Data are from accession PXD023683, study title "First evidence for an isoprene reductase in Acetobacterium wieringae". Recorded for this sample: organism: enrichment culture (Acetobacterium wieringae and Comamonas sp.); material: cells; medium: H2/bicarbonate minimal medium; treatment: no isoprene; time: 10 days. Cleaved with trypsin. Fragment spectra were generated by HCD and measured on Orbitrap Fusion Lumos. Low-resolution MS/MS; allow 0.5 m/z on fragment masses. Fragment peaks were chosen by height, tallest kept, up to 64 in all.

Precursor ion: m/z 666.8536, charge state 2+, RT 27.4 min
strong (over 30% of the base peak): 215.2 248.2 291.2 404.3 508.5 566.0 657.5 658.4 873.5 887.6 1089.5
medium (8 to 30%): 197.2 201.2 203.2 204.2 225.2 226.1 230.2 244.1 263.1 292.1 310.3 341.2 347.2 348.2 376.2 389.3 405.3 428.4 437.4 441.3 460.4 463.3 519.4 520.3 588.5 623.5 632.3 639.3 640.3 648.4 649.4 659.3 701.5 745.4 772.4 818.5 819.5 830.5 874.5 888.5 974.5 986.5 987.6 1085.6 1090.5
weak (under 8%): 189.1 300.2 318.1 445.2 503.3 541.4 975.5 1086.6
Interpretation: SDDKGEIQLVTK (confidence 99%)
Modified residues: none | Precursor error: -0.5 ppm | Explained intensity: 48% | Cleavages seen: 10 of 11 | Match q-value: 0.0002 | Observed mass: 1331.693 Da | Order not fixed by the main ion series: T11-K12
Explained peaks: 248.2 y2; 347.2 y3; 460.4 y4; 588.5 y5; 701.5 y6; 830.5 y7; 887.6 y8; 508.5 y9++; 566.0 y10++; 623.5 y11++; 203.2 b2; 318.1 b3; 503.3 b5; 632.3 b6; 745.4 b7; 873.5 b8; 437.4 b8++; 986.5 b9; 1085.6 b10; 230.2 y2-H2O; 300.2 b3-H2O; 657.5 parent-H2O++; 874.5 b8 13C; 888.5 y8 13C; 987.6 b9 13C; 1086.6 b10 13C